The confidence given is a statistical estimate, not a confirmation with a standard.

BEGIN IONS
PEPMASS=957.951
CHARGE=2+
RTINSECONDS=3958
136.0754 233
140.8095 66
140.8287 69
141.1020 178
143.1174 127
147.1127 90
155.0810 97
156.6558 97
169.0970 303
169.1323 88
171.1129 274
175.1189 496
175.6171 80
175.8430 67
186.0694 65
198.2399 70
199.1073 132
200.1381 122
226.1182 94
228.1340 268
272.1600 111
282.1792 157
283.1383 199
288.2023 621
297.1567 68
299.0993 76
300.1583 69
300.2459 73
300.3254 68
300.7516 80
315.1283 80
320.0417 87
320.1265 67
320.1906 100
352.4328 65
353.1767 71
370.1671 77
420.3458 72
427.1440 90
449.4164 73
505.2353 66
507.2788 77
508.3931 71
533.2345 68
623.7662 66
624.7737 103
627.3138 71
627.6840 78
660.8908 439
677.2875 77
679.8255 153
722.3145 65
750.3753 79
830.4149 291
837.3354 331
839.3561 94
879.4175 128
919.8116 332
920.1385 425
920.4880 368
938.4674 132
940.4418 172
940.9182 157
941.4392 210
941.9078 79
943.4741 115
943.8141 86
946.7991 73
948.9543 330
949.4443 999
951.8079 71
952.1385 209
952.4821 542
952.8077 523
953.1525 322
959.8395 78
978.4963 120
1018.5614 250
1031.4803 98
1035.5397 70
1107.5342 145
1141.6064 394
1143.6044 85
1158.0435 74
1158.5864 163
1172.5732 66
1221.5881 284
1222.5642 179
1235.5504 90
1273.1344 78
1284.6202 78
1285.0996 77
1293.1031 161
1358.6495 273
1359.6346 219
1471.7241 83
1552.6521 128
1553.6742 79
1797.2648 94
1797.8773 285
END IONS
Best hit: QGEEIHNEVEFEWLR 0.99
Modified residues: none
Chemical formula: C85H123N23O28
From protein: Alpha-ketoglutarate-dependent dioxygenase FTO (FTO, Q9C0B1)
Taxon: Homo sapiens
Observed mass: 1913.887 Da
Fragment matches:
y(1)	175.1189
y(2)	288.2023
y(7)	978.4963
y(8)	1107.5342
y(9)	1221.5881
y(10)	1358.6495
y(10)²⁺	679.8255
y(11)	1471.7241
b(3)	315.1283
b(4)-NH3	427.1440
b(6)-NH3	677.2875
prec-H2O²⁺	948.9543
prec-NH3²⁺	949.4443

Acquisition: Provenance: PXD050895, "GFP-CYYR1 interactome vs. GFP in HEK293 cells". The specimen is from Homo sapiens. The sample: strain: HEK293; material: cell lysate; extract: GFP-Trap affinity pull-down. The proteins underwent trypsin digestion. Which instrument and fragmentation? Q Exactive HF-X and HCD.